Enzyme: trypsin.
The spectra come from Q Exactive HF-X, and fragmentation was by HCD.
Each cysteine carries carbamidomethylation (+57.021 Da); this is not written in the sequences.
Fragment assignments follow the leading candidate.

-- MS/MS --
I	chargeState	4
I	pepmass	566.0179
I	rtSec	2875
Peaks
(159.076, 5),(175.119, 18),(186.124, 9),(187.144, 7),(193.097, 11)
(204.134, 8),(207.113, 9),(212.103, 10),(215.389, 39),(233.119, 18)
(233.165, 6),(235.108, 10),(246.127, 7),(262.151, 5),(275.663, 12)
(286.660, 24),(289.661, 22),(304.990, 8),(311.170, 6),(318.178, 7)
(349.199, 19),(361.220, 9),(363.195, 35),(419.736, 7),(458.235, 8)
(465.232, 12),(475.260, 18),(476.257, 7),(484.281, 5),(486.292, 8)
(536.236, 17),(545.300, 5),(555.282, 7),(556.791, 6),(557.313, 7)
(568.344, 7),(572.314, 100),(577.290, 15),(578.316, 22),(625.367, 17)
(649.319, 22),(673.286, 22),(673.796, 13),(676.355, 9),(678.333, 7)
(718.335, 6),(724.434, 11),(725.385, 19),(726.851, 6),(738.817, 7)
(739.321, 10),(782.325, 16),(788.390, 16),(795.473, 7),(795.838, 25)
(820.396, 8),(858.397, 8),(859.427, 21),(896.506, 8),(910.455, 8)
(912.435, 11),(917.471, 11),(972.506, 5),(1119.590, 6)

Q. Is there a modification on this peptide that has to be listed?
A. No, none.

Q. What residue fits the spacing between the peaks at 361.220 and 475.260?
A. They sit 114.040 apart, and that matches asparagine (N) (residue mass 114.043).

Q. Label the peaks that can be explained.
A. [(175.119, "y(1) +R"), (262.151, "y(2) +S"), (361.220, "y(3) +V"), (475.260, "y(4) +N"), (572.314, "y(5) +P"), (286.660, "y(5)^2"), (678.333, "y(12)^2"), (726.851, "y(13)^2 +P"), (536.236, "b(4)"), (649.319, "b(5) +I"), (738.817, "b(12)^2"), (795.838, "b(13)^2 +N"), (458.235, "y(4)-NH3"), (555.282, "y(5)-NH3"), (718.335, "y(13)-NH3^2"), (311.170, "NVP internal"), (739.321, "b(12)^2 13C")]

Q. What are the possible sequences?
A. KYEDICPSTHNMNVPNVSR (firm)

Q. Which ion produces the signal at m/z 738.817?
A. Ion: b(12)^2. m/z: 738.817. Corresponds to the first 12 residues (KYEDICPSTHNM), charge 2+.